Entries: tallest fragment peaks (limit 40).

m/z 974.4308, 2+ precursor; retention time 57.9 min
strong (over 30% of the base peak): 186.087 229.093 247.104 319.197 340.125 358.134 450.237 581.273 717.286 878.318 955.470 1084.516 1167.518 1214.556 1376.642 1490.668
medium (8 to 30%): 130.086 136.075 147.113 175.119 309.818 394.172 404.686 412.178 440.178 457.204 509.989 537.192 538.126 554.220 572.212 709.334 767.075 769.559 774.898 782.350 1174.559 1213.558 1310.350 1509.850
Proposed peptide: GDGQVNYEEFVQMMTAK isolated at M+1
Assignment confidence: probable
Lower-ranked matches: none
Share of listed intensity explained: 59% | Backbone bonds with an ion: 10 of 16 | Precursor neutral mass: 1946.847 Da (M+1 peak) | Order not fixed by the main ion series: G1-Q4, N6-Y7, F10-V11, T15-A16
Fragment annotation: y1 +K (147.11); y3 +TA (319.20); y4 +M (450.24); y5 +M (581.27); y6 +Q (709.33); y8 +FV (955.47); y9 +E (1084.52); y10 +E (1213.56); y12 +NY (1490.67); b4 (358.13); b5 +V (457.20); y1-NH3 (130.09); b4-H2O (340.13); b5-NH3 (440.18); b6-NH3 (554.22); b7-NH3 (717.29); internal-GQ (186.09); imm(Y) (136.08); y10 M+1 (1214.56)

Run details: Sample from Homo sapiens. Fragmentation was done with HCD.